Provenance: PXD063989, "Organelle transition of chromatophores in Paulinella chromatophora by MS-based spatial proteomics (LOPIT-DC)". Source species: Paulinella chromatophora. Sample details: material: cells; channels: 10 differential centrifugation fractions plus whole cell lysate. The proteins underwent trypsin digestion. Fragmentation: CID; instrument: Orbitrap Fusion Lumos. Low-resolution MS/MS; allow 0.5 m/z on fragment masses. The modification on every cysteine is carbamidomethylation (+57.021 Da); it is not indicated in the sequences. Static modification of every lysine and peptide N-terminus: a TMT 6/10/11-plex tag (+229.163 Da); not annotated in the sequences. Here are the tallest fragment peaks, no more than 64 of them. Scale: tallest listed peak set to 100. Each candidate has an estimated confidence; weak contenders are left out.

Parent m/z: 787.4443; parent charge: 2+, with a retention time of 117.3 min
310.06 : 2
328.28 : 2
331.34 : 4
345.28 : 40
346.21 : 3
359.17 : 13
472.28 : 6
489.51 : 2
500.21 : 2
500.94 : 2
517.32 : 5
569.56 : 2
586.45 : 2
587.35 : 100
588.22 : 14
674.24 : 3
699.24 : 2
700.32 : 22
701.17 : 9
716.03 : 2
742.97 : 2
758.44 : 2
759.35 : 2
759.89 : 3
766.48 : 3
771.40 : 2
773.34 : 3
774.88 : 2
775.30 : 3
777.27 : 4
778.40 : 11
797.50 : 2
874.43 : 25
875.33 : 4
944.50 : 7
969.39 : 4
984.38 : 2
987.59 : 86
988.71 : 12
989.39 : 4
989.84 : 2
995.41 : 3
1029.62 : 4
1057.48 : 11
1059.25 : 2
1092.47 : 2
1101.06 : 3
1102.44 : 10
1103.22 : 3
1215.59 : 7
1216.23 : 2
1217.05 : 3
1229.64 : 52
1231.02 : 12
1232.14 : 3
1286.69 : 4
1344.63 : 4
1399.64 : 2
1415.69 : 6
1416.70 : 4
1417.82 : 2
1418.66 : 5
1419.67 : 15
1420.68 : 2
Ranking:
  ELDLPFIGDGLR 0.99
Modifications: only the fixed ones | Chemical formula: C69[13C]4H117N16[15N]O21 | Calculated monoisotopic mass: 1572.8714 Da | Mass error: +1.7 ppm | Explained intensity: 80% | Protein match: DNA-directed RNA polymerase subunit beta' (rpoC1, B1X3M9) | Neutral mass: 1572.874 Da
Labelled peaks:
310.06 : 2 [unassigned]
328.28 : 2 [y3-NH3]
331.34 : 4 [a1]
345.28 : 40 [y3]
346.21 : 3 [unassigned]
359.17 : 13 [b1]
472.28 : 6 [b2]
489.51 : 2 [unassigned]
500.21 : 2 [y5-NH3]
500.94 : 2 [unassigned]
517.32 : 5 [y5]
569.56 : 2 [unassigned]
586.45 : 2 [unassigned]
587.35 : 100 [b3]
588.22 : 14 [b3 isotope]
674.24 : 3 [unassigned]
699.24 : 2 [unassigned]
700.32 : 22 [b4]
701.17 : 9 [b4 isotope]
716.03 : 2 [unassigned]
742.97 : 2 [unassigned]
758.44 : 2 [unassigned]
759.35 : 2 [y7-H2O]
759.89 : 3 [unassigned]
766.48 : 3 [unassigned]
771.40 : 2 [unassigned]
773.34 : 3 [unassigned]
774.88 : 2 [unassigned]
775.30 : 3 [unassigned]
777.27 : 4 [y7]
778.40 : 11 [precursor-H2O++]
797.50 : 2 [unassigned]
874.43 : 25 [y8]
875.33 : 4 [y8 isotope]
944.50 : 7 [b6]
969.39 : 4 [y9-H2O]
984.38 : 2 [unassigned]
987.59 : 86 [y9]
988.71 : 12 [y9 isotope]
989.39 : 4 [unassigned]
989.84 : 2 [unassigned]
995.41 : 3 [unassigned]
1029.62 : 4 [a7]
1057.48 : 11 [b7]
1059.25 : 2 [unassigned]
1092.47 : 2 [unassigned]
1101.06 : 3 [unassigned]
1102.44 : 10 [y10]
1103.22 : 3 [unassigned]
1215.59 : 7 [y11]
1216.23 : 2 [unassigned]
1217.05 : 3 [unassigned]
1229.64 : 52 [b9]
1231.02 : 12 [unassigned]
1232.14 : 3 [unassigned]
1286.69 : 4 [b10]
1344.63 : 4 [unassigned]
1399.64 : 2 [b11]
1415.69 : 6 [unassigned]
1416.70 : 4 [unassigned]
1417.82 : 2 [unassigned]
1418.66 : 5 [unassigned]
1419.67 : 15 [unassigned]
1420.68 : 2 [unassigned]